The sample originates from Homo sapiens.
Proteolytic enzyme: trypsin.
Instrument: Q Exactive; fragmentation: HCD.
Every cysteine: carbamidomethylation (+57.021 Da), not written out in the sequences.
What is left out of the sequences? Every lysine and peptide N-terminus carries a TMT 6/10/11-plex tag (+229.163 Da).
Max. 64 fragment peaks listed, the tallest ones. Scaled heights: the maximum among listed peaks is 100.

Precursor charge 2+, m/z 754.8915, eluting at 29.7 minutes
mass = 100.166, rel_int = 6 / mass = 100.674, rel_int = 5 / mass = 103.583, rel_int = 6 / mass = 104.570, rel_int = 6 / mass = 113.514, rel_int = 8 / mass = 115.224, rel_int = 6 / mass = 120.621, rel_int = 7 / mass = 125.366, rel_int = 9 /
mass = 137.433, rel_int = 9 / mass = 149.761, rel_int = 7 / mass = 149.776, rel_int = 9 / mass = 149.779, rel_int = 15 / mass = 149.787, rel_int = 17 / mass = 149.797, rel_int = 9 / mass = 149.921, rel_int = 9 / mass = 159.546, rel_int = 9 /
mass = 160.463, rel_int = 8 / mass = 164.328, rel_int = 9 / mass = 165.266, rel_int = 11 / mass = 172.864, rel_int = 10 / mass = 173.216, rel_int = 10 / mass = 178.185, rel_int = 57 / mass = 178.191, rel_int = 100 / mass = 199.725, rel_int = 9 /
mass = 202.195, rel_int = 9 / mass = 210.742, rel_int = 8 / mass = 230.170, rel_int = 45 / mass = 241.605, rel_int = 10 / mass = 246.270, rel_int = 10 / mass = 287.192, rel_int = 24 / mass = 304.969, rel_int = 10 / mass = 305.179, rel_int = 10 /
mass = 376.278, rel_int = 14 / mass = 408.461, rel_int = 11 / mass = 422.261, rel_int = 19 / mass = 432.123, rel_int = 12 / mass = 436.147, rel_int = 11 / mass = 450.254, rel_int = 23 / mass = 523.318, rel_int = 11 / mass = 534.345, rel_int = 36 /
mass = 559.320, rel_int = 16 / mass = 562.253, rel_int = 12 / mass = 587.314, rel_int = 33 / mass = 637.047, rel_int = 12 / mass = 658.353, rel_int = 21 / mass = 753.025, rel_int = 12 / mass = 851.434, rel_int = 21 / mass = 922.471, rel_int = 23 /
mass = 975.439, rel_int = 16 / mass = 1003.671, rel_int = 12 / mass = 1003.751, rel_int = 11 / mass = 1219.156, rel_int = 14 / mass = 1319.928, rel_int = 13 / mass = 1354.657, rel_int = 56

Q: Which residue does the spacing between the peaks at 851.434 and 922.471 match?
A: That is a gap of 71.037, so it matches alanine (A) (residue mass 71.037).

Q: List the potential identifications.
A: GYHASDDGTK
Chance of being right: 0.99

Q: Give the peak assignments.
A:
- 376.28: y1
- 534.35: y3
- 851.43: y6
- 922.47: y7
- 287.19: b1
- 450.25: b2
- 587.31: b3
- 658.35: b4
- 975.44: b7
- 422.26: a2
- 559.32: a3
- 230.17: whole tag